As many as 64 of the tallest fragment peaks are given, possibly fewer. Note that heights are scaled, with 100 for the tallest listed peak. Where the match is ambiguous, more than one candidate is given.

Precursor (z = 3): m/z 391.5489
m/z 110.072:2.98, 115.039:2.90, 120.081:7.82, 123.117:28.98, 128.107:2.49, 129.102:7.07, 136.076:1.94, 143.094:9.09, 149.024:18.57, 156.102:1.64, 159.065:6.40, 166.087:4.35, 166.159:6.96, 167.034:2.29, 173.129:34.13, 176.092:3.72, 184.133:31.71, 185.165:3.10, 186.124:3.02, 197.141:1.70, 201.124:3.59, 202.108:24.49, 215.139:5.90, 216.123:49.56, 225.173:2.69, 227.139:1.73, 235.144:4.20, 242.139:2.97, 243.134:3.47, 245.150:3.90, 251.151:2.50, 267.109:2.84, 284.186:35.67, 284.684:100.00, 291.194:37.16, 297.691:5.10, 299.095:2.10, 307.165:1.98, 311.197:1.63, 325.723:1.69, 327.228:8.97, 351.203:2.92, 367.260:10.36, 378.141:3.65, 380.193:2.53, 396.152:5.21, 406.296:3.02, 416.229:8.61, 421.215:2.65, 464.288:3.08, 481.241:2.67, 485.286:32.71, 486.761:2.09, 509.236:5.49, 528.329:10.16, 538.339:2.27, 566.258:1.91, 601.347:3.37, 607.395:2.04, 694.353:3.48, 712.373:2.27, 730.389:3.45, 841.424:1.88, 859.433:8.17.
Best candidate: TVIEEHLGKF
Match confidence: 0.90
Molecular formula: C54H85N13O16; Monoisotopic mass: 1171.6237 Da; Precursor mass error: +1.0 ppm; Matched intensity: 14%; Backbone bonds with an ion: 7 of 9; Source protein: Ribosomal protein uL30-like (RPL7L1, Q6DKI1); Residues: 180-189; Species: Homo sapiens; Precursor neutral mass: 1171.625 Da; Order not shown by the fragments: T1-V2, G8-K9
Marked peaks:
166.087,y1
351.203,y3
464.288,y4
601.347,y5
730.389,y6
859.433,y7
486.761,y8^2
201.124,b2
712.373,y6-18
841.424,y7-18
421.215,y7-18^2
173.129,a2
110.072,immonium H
120.081,immonium F

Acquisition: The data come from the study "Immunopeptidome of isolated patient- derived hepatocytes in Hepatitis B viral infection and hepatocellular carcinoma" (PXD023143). The sample was sourced from Homo sapiens. Conditions of this sample: extract: HLA-I bound peptides (immunoprecipitation). The peptides were analyzed without enzymatic digestion. The fragmentation method was HCD, and the measurements were made on Orbitrap Fusion Lumos.